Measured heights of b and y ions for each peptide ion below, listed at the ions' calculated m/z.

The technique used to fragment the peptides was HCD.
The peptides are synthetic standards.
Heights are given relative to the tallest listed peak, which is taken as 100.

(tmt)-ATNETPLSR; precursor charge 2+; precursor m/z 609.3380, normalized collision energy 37
175.119	65	y1
262.151	7	y2
301.207	26	b1
375.235	2	y3
402.255	13	b2
472.288	26	y4
516.298	27	b3
573.336	46	y5
645.341	77	b4
702.378	34	y6
746.388	100	b5
816.421	20	y7
843.441	5	b6
917.469	45	y8
956.525	25	b7
1043.557	26	b8

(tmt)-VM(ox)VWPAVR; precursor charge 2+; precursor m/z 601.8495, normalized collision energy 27
175.119	100	y1
274.187	4	y2
329.239	46	b1
442.277	13	y4
476.274	7	b2
575.342	19	b3
628.357	14	y5
727.425	8	y6
761.422	33	b4
874.460	20	y7
929.512	16	b6
1028.580	34	b7

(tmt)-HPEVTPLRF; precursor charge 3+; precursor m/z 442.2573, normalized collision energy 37
166.086	1	y1
184.118	4	b1++
232.645	3	b2++
266.666	6	y4++
297.166	25	b3++
322.187	4	y2
346.700	3	b4++
367.229	100	b1
397.224	1	b5++
435.271	8	y3
464.282	2	b2
532.324	50	y4
593.324	23	b3
633.372	23	y5
692.393	3	b4
732.440	25	y6
861.483	15	y7
958.536	2	y8

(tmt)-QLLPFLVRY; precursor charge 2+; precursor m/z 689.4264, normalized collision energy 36
182.081	2	y1
338.182	5	y2
358.229	56	b1
437.251	4	y3
471.313	63	b2
550.335	3	y4
584.397	100	b3
598.889	20	b8++
697.403	3	y5
794.456	65	y6
828.518	67	b5
907.540	29	y7
941.602	38	b6
1020.624	46	y8
1040.671	12	b7